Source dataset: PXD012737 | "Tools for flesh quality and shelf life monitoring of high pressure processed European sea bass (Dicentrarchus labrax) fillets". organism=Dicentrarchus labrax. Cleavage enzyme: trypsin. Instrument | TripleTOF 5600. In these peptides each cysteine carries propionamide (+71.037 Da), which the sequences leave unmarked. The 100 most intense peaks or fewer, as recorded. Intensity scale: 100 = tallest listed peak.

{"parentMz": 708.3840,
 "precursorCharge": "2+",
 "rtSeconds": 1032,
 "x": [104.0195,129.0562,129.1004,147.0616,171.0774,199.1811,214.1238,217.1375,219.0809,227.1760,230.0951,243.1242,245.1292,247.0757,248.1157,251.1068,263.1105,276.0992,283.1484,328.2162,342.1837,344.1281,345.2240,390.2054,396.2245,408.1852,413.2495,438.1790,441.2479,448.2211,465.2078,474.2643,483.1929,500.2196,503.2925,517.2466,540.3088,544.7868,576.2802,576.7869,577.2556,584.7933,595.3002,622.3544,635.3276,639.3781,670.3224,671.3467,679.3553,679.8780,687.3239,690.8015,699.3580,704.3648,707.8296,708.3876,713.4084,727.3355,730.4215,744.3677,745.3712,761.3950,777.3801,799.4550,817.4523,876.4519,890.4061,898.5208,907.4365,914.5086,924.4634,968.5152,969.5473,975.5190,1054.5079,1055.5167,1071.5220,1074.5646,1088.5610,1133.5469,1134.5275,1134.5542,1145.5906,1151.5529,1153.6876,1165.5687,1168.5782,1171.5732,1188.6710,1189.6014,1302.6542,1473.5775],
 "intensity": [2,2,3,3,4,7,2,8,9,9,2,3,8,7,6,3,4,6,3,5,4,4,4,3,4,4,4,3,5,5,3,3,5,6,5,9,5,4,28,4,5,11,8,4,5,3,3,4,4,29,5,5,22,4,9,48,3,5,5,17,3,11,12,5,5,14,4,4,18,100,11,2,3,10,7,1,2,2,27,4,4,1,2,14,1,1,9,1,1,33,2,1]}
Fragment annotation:
* 876.45 = y(8)
* 777.38 = y(7)
* 975.52 = y(9)
* 441.25 = b(5)
* 577.26 = y(5)
* 448.22 = y(4)
* 540.31 = b(6)
* 263.11 = y(2)
* 342.18 = b(4)
* 413.25 = a(5)
* 622.35 = b(7)-17
* 639.38 = b(7)
* 1074.56 = y(10)
* 1302.65 = y(13)
Best match: LGGNVVVSLEGKPM(ox)
Match confidence: fairly high, 90%
Not ruled out: -
Precursor error: +3.1 ppm | Backbone bonds with an ion: 8 of 13 | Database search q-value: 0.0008 | From protein: Cofilin 2 (muscle) (cfl2, A0A8P4KJ45) | Residues: 153-166 | Precursor neutral mass: 1414.753 Da | Order not fixed by the main ion series: G2-N4, S8-L9, G11-K12, P13-M14